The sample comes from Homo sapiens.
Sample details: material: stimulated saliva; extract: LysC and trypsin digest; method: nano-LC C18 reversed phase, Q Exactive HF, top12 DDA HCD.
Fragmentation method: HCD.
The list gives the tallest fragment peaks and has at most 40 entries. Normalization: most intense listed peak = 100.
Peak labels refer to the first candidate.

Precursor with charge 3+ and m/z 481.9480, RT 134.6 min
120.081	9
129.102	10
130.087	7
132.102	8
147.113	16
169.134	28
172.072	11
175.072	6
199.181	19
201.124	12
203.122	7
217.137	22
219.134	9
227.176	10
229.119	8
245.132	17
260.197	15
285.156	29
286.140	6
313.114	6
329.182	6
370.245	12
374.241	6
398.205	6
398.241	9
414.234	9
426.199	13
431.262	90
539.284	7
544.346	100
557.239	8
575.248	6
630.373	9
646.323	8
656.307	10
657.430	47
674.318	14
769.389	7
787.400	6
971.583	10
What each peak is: 147.113 y1 +K | 260.197 y2 +L | 374.241 y3 +N | 431.262 y4 +G | 544.346 y5 +L | 657.430 y6 +L | 971.583 y10 | 245.132 b2 +LM | 674.318 b7 | 787.400 b8 +L | 129.102 y1-H2O | 130.087 y1-NH3 | 414.234 y4-NH3 | 656.307 b7-H2O | 769.389 b8-H2O | 217.137 a2 | 646.323 a7 | 172.072 internal GN | 199.181 internal LL-CO | 201.124 internal VE-CO | 227.176 internal LL | 229.119 internal VE | 285.156 internal LGN | 286.140 internal VEG | 398.241 internal LLGN
Best match: LMVEGSGLLLGNLK
Certainty: high
Neutral mass: 1442.822 Da; Residues whose order the peaks leave open: L1-M2, V3-E4, G5-G7